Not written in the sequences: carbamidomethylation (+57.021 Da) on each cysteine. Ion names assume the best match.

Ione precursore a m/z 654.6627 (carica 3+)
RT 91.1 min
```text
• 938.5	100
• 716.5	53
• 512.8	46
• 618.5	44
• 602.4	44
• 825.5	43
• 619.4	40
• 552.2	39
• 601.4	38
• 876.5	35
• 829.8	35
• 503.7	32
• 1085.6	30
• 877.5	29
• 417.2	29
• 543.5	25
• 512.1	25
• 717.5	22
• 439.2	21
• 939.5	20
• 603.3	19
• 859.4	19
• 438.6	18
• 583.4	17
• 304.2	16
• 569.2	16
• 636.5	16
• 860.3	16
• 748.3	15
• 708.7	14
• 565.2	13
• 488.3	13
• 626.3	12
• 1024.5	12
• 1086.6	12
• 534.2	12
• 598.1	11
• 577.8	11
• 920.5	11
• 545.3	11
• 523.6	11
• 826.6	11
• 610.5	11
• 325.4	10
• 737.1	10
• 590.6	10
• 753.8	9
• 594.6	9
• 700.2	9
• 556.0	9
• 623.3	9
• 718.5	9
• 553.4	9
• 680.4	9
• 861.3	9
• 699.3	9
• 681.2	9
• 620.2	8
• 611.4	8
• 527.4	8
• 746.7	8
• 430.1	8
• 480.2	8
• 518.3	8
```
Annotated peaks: 304.2 [y2] | 417.2 [y3] | 439.2 [b4] | 512.8 [y8(2+)] | 543.5 [b10(2+)] | 545.3 [y4] | 552.2 [b5] | 569.2 [y9(2+)] | 602.4 [y5] | 603.3 [y5 13C] | 623.3 [b11(2+)] | 825.5 [b8] | 826.6 [b8 13C] | 829.8 [b15(2+)] | 859.4 [y7-H2O] | 876.5 [y15(2+)] | 938.5 [b9] | 939.5 [b9 13C] | 1024.5 [y8] | 1085.6 [b10] | 1086.6 [b10 13C]
Potential peptides:
1. LPDLISDALFCN(+0.98)GQIER | probable, 95%
Modifications: deamidation on N12 | Calculated monoisotopic mass: 1960.9564 Da | Error: +5.0 ppm | Cleavages seen: 11 of 16 | Precursor neutral mass: 1960.966 Da | Residues the ladder does not order: L1-P2, D3-L4, S6-A8, E16-R17

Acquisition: The study covers Mus musculus and Rattus norvegicus. The protein sample was treated with trypsin for digestion. These are CID spectra. Fragment tolerance: 0.5 m/z.